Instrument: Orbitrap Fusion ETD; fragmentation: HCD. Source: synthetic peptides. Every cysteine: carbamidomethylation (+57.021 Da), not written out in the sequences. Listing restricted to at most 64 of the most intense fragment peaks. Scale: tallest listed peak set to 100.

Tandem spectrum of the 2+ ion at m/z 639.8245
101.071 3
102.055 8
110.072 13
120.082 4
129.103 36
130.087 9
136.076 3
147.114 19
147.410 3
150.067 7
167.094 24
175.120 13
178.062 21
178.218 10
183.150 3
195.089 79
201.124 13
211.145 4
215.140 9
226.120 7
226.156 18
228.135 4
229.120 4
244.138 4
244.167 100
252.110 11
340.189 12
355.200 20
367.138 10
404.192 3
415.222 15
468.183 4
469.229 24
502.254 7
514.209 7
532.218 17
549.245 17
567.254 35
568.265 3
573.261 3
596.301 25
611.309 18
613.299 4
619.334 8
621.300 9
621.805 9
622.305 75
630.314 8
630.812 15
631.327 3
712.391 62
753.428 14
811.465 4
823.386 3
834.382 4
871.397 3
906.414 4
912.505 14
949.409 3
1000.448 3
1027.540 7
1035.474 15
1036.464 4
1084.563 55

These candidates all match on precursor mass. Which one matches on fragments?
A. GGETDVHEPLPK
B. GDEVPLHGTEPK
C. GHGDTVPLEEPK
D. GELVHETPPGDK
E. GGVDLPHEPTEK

Option C.

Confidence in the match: 0.99
Peak annotations:
- y2, 244.167
- b2, 195.089
- y6, 712.391
- y10, 1084.563
- y1-H2O, 129.103
- b6, 567.254
- a2, 167.094
- internal-PLEE, 469.229
- y3-H2O, 355.200
- y1, 147.114
- y11^2+, 611.309
- y2-H2O, 226.156
- b6-H2O, 549.245
- b10, 1035.474
- precursor-H2O^2+, 630.812
- y8, 912.505
- Imm-H, 110.072
- internal-TV, 201.124
- internal-PLE, 340.189
- b3, 252.110
- b4, 367.138
- y1-NH3, 130.087
- Imm-E, 102.055
- y9, 1027.540
- y4, 502.254
- internal-PL, 211.145
- y7, 811.465
- b10 iso1, 1036.464
- b5, 468.183
- internal-PL-CO, 183.150
- b6 iso1, 568.265